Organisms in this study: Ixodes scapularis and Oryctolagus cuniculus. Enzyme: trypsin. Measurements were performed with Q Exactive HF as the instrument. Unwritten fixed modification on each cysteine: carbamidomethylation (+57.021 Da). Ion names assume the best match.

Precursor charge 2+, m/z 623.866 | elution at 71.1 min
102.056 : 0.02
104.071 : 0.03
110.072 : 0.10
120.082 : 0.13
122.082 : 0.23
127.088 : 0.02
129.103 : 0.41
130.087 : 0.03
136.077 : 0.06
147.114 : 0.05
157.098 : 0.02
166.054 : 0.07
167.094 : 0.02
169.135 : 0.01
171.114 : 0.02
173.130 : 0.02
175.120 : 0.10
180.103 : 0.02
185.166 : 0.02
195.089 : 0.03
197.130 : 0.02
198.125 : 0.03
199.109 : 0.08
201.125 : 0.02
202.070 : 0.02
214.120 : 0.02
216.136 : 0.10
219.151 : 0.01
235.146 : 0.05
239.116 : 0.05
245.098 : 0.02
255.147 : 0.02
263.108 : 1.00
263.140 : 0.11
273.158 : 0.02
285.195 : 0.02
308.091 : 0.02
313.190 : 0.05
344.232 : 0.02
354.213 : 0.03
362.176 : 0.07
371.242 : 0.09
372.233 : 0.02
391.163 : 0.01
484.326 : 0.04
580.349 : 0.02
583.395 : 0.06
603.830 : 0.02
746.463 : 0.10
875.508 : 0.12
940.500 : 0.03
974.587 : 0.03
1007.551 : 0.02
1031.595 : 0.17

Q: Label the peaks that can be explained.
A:
102.056 → immonium E
136.077 → immonium Y
175.120 → y(1)
198.125 → b(2)-H2O
199.109 → b(2)-NH3
216.136 → b(2)
255.147 → b(3)-H2O
273.158 → b(3)
285.195 → internal KGV
354.213 → b(4)-H2O
371.242 → y(3)
484.326 → y(4)
580.349 → y(10) 2+
583.395 → y(5)
746.463 → y(6)
875.508 → y(7)
1031.595 → y(9)

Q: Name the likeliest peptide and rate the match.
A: SKGVEYVIPVR
Assignment confidence: very strong

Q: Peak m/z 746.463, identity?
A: The signal at m/z 746.463 is annotated y(6): the last 6 residues (YVIPVR), charge 1+.

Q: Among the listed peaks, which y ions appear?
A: y1, y3, y4, y5, y6, y7, y9 and y10.

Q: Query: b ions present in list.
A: b2 and b3.

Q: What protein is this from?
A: Heat shock protein 20.5, putative (8032367, B7PWF5, Ixodes scapularis), residues 172 to 182.